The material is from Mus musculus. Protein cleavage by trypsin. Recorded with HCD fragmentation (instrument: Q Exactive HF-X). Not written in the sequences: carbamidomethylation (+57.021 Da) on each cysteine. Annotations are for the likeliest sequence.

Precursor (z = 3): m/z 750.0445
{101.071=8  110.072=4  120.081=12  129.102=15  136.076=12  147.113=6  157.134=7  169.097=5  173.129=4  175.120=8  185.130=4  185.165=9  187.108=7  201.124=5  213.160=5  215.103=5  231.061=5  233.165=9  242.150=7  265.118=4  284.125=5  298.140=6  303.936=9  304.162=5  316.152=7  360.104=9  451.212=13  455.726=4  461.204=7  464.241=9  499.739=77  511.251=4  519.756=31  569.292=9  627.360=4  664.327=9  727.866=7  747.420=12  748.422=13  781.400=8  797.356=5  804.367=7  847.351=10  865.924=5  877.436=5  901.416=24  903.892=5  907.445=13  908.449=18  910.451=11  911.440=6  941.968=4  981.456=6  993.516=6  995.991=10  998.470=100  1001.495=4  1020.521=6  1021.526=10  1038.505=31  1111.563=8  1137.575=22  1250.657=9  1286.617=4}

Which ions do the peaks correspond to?
175.12 y1 +R
304.16 y2 +E
804.37 y6
901.42 y7 +P
451.21 y7++
998.47 y8 +P
499.74 y8++
1111.56 y9 +L
242.15 b2 +LQ
781.40 b7
910.45 b8 +E
455.73 b8++
1038.51 b9 +Q
519.76 b9++
1137.58 b10 +V
569.29 b10++
1250.66 b11 +L
185.17 int VL-CO
213.16 int VL
101.07 immonium Q
110.07 immonium H

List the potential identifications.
{"LQIHSMAEQVLPPGWQEER": "99%"}

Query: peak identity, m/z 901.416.
The identity of the m/z 901.416 peak is y7: the last 7 residues (PGWQEER), charge 1+.